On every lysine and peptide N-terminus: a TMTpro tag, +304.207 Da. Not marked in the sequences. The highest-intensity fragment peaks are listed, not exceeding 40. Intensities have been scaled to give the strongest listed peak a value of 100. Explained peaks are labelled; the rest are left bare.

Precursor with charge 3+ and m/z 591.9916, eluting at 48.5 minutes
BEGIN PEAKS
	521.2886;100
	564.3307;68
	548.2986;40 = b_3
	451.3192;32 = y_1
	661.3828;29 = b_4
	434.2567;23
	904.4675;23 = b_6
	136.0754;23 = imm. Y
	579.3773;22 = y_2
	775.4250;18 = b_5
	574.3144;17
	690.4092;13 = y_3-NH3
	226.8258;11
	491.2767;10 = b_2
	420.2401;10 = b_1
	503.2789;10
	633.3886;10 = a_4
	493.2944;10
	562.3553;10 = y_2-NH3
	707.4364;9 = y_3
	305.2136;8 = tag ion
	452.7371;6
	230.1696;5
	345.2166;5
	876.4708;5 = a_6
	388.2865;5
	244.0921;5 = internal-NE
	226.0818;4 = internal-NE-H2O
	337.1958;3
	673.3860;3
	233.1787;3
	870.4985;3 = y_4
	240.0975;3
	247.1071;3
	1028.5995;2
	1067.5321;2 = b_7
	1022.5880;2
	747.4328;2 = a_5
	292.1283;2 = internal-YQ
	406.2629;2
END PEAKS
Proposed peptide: DAGLNEYQQK
Estimated probability: 0.99
Molecular formula: C65[13C]14H126N16[15N]4O25
Theoretical neutral mass: 1772.9554 Da
Cleavages seen: 9 of 9
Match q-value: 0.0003
From protein: Putative integral membrane protein containing HD domain (Bd2421, Q6MKH2)
Position in protein: 47-56
Species: Bdellovibrio bacteriovorus
Observed mass: 1772.953 Da
Order taken from the database: none

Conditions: In terms of species, the sample is from Bdellovibrio bacteriovorus HD100. Experimental condition: strain: HD100 and K-12 MG1655; material: cell pellet; genotype: wild type; medium: Ca/HEPES buffer. Digestion: trypsin. The mass spectrometer was Orbitrap Fusion Lumos.